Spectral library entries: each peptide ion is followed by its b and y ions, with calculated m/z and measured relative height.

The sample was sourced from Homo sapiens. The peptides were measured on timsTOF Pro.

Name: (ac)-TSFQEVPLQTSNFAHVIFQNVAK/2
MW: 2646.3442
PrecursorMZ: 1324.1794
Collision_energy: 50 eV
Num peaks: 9
317.218 37 y3
378.166 13 b3
431.261 52 y4
506.225 100 b4
559.320 48 y5
635.267 100 b5
706.388 50 y6
734.336 53 b6
819.472 29 y7

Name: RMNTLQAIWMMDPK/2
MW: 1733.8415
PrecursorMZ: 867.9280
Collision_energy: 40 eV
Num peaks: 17
244.166 100 y2
359.193 37 y3
402.192 6 b3
490.233 37 y4
503.239 29 b4
616.324 7 b5
621.273 36 y5
744.382 5 b6
807.353 6 y6
815.419 19 b7
920.437 28 y7
928.503 19 b8
991.474 21 y8
1114.583 7 b9
1245.623 14 b10
1376.664 5 b11
1491.691 24 b12

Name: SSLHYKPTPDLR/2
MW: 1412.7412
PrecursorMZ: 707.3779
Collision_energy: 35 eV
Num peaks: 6
288.203 27 y2
425.214 100 b4
588.278 43 b5
698.383 54 y6
826.478 36 y7
1126.553 23 b10

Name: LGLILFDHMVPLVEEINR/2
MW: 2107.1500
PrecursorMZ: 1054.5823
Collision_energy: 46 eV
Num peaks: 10
510.365 56 b5
660.331 42 y5
759.400 100 y6
772.460 71 b7
872.484 46 y7
969.536 98 y8
1068.605 42 y9
1139.628 25 b10
1199.645 94 y10
1451.731 25 y12

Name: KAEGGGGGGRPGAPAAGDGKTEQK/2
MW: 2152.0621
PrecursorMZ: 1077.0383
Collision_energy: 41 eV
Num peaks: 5
404.214 21 y3
505.262 100 y4
633.357 24 y5
690.378 67 y6
827.412 39 b10

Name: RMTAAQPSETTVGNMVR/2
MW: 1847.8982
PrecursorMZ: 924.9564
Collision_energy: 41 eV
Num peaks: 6
519.271 59 y4
531.271 26 b5
659.329 62 b6
843.414 59 b8
972.457 100 b9
1190.583 28 y11